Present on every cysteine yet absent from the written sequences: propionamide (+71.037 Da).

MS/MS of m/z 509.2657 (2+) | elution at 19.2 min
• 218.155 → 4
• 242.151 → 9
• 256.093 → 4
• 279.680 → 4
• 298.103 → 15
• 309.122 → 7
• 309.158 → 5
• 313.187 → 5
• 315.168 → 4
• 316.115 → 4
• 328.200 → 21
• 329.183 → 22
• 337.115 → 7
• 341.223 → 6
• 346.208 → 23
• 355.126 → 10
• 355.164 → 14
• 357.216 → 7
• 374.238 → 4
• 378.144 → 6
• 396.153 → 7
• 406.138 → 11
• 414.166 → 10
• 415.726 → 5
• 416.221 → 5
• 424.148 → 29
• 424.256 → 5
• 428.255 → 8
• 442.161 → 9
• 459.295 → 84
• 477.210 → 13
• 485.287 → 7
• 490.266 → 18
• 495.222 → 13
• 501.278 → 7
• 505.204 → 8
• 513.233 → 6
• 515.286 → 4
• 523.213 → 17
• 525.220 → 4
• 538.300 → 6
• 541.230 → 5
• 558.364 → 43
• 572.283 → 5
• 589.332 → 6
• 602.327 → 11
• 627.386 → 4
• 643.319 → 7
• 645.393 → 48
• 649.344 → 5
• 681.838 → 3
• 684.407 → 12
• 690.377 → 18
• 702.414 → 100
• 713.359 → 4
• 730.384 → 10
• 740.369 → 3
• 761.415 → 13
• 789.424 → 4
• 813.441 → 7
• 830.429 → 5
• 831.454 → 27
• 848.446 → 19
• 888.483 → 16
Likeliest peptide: EGEGSVLQAK
Probability: 99%
Theoretical neutral mass: 1016.5138 Da
Share of listed intensity explained: 57%
From protein: Major vault protein (MVP, Q14764)
Residues: 736-745
Precursor neutral mass: 1016.517 Da
Peak labels: {"702.414": "y7", "459.295": "y4", "645.393": "y6", "558.364": "y5", "831.454": "y8", "346.208": "y3", "329.183": "y3-17", "328.200": "y3-18", "888.483": "y9", "298.103": "b3-18", "684.407": "y7-18", "355.126": "b4-18", "442.161": "b5-18", "242.151": "internal LQ", "813.441": "y8-18", "357.216": "internal GSVL", "541.230": "b6-18", "313.187": "internal LQA", "279.680": "y5^2+", "316.115": "b3", "627.386": "y6-18"}

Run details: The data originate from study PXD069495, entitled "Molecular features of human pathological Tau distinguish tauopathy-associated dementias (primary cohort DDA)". The sample analysed here came from Homo sapiens. Experimental condition: material: cerebral cortex; clinical group: Alzheimer disease; extract: sarkosyl-insoluble fraction. Proteolysis: trypsin. Measured on timsTOF Pro.